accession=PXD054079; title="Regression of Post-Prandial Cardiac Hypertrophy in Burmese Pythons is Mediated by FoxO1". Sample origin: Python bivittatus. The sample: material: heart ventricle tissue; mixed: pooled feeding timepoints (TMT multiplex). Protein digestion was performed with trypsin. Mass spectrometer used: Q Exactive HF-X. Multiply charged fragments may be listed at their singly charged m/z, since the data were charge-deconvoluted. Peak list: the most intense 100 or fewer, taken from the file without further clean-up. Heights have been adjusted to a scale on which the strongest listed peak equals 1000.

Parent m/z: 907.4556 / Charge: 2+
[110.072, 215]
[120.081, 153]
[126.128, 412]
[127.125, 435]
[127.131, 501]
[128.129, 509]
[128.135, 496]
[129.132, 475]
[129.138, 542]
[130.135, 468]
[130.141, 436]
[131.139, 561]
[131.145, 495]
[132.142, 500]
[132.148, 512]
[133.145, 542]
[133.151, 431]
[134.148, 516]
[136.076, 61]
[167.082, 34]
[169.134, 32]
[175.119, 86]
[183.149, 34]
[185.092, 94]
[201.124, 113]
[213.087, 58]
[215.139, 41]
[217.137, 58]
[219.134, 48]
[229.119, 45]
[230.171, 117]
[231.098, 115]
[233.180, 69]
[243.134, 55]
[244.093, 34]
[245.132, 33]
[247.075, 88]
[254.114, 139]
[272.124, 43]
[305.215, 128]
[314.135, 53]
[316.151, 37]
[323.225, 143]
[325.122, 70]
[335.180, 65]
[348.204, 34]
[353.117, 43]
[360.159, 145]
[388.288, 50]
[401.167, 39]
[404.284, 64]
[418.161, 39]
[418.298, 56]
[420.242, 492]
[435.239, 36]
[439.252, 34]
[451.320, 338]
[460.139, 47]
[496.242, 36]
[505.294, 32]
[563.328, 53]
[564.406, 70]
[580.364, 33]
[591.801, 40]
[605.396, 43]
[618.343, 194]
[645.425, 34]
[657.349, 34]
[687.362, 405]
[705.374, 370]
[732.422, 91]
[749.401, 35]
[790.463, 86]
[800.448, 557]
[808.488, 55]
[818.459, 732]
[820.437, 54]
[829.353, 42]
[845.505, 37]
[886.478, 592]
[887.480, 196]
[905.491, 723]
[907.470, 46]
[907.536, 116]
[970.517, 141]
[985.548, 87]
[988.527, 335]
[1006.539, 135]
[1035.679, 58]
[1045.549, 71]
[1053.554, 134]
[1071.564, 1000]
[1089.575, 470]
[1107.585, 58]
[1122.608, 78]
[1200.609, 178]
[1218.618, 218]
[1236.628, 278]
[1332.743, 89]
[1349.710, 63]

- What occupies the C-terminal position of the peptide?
  Serine [S].

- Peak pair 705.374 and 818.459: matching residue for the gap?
  For a gap of 113.085, the match is leucine or isoleucine (L/I), with residue mass 113.084.

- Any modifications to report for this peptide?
  Yes, specifically a TMTpro tag on the N-terminus.

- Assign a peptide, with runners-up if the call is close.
  [TMTpro]-DPTSLSTTELMDLS [0.99]

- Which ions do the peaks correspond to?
  126.128 is reporter; 127.125 is reporter; 127.131 is reporter; 128.129 is reporter; 128.135 is reporter; 129.132 is reporter; 129.138 is reporter; 130.135 is reporter; 130.141 is reporter; 131.139 is reporter; 131.145 is reporter; 132.142 is reporter; 132.148 is reporter; 133.145 is reporter; 133.151 is reporter; 134.148 is reporter; 201.124 is y2-H2O; 213.087 is TE-H2O internal; 215.139 is EL-CO internal; 217.137 is LM-CO internal; 219.134 is y2; 229.119 is DL internal; 231.098 is TE internal; 243.134 is EL internal; 245.132 is LM internal; 247.075 is MD internal; 305.215 is whole tag; 316.151 is y3-H2O; 360.159 is LMD internal; 420.242 is b1; 618.343 is b3; 687.362 is b4-H2O; 705.374 is b4; 790.463 is a5; 800.448 is b5-H2O; 818.459 is b5; 905.491 is b6; 988.527 is b7-H2O; 1006.539 is b7; 1089.575 is b8-H2O; 1107.585 is b8; 1218.618 is b9-H2O; 1236.628 is b9; 1349.710 is b10

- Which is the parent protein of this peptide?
  Cullin-associated NEDD8-dissociated protein 1-like (LOC103051252, A0A9F5MQ10), residues 1223 to 1236.